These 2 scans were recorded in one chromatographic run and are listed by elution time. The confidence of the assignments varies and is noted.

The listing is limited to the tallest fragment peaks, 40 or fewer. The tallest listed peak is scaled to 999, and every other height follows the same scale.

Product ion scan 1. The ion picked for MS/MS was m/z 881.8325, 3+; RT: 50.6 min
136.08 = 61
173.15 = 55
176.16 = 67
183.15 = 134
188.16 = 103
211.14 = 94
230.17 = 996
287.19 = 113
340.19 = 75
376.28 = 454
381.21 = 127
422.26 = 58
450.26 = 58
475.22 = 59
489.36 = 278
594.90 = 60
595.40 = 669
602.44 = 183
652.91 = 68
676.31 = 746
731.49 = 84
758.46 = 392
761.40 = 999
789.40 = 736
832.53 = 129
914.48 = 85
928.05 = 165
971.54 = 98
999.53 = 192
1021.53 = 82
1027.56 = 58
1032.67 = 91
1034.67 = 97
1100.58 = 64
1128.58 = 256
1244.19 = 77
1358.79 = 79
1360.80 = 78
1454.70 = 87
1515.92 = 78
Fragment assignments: 376.28 y1 +K(+229.16), 489.36 y2 +L, 602.44 y3 +I, 731.49 y4 +E, 832.53 y5 +T, 595.40 y6^2 +K(+229.16), 652.91 y7^2 +D, 1515.92 y9 +PN, 758.46 y9^2, 928.05 y12^2 +PLE, 287.19 b1 +(+229.16)-G, 450.26 b2 +Y, 676.31 b4 +D(-18.01)E, 789.40 b5 +I, 999.53 b7 +PL, 1128.58 b8 +E, 1454.70 b11 +PND, 1021.53 b14^2 +K(+229.16)TE, 422.26 a2, 761.40 a5, 971.54 a7, 1100.58 a8, 183.15 internal-IP-CO, 211.14 internal-IP, 340.19 internal-EIP, 914.48 internal-PNDK(+229.16)TE, 136.08 imm. Y, 230.17 intact tag
Ranked matches: {"(+229.16)-GYD(-18.01)EIPLEPNDK(+229.16)TEILK(+229.16)": "likely", "(+229.16)-GYDE(-18.01)IPLEPNDK(+229.16)TEILK(+229.16)": "long shot"}
The fragments leave the site open.
Neutral mass: 2642.476 Da

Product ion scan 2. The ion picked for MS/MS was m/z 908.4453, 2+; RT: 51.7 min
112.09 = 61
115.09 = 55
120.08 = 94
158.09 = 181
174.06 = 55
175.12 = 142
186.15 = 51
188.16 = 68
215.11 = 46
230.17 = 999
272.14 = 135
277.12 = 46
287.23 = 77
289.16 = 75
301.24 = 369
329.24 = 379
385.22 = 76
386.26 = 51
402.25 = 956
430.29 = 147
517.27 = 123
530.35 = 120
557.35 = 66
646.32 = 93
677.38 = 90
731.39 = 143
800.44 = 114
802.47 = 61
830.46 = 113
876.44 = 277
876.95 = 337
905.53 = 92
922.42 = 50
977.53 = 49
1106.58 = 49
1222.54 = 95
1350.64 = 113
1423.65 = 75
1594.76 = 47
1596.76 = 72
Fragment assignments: 175.12 y1 +R, 289.16 y3 +GG, 402.25 y4 +I, 517.27 y5 +D, 646.32 y6 +E, 922.42 y8 +FE, 329.24 b1 +(+229.16)-V, 430.29 b2 +T, 158.09 y1-NH3, 215.11 y2-NH3, 272.14 y3-NH3, 385.22 y4-NH3, 1222.54 y10-NH3, 1423.65 y12-CH4SO, 731.39 b4-CH4SO, 830.46 b5-CH4SO, 876.44 b5-H2O, 977.53 b6-CH4SO, 1106.58 b7-CH4SO, 1350.64 b9-CH4SO, 301.24 a1, 277.12 internal-FE, 112.09 imm. R-NH3, 120.08 imm. F, 230.17 intact tag
Ranked matches: {"(+229.16)-VTM(+15.99)W(+31.99)VFEEDIGGR": "very likely"}
PTMs: a TMT 6/10/11-plex tag on the N-terminus, oxidation on M3 and dioxidation on W4
Matched intensity: 78%
Neutral mass: 1814.876 Da

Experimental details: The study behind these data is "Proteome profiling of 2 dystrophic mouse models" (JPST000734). The biological material was derived from Mus musculus. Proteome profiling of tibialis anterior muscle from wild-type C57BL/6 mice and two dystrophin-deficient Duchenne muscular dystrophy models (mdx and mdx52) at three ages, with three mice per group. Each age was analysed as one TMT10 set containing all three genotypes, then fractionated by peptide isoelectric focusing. Muscle cryosections lysed in SDS, filter-aided digestion with trypsin, TMT10plex labelling, IPG-IEF pH 3.7-4.9 peptide fractionation; nanoLC C18 with DMSO/formic acid gradient, Q Exactive data-dependent top-5 HCD. Experimental condition: strain: C57BL/6 background; material: tibialis anterior muscle; health: mixed: healthy and Duchenne muscular dystrophy models; time: 80 weeks of age; multiplexed genotypes: wild type, mdx, mdx52 (3 mice each); fraction: IEF fraction 29. For digestion, trypsin was used. Tandem mass spectra were obtained on Q Exactive by means of HCD fragmentation.